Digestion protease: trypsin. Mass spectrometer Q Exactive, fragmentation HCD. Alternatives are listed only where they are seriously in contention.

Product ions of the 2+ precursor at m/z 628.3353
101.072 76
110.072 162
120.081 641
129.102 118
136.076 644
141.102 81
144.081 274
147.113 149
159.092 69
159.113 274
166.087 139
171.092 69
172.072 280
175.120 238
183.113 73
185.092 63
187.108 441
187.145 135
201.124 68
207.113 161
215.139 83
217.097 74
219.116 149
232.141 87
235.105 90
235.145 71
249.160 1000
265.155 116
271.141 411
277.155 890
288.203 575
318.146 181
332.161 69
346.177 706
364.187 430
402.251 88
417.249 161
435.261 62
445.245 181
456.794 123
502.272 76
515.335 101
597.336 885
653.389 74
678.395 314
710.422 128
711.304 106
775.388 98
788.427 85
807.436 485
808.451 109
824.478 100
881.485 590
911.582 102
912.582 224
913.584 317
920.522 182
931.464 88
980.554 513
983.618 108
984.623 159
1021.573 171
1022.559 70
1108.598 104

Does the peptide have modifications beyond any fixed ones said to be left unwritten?
None to report.

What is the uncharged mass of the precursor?
1254.656 Da, which is the difference m/z − 1.00728 multiplied by 2.

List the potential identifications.
FSTIEYIVQR
ID confidence: 99%

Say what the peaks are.
101.07 immonium Q | 120.08 immonium F | 136.08 immonium Y | 175.12 y1 | 207.11 a2 | 217.10 b2-H2O | 235.11 b2 | 318.15 b3-H2O | 402.25 y3 | 515.34 y4 | 678.40 y5 | 807.44 y6 | 920.52 y7 | 1021.57 y8 | 1108.60 y9

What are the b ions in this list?
b2.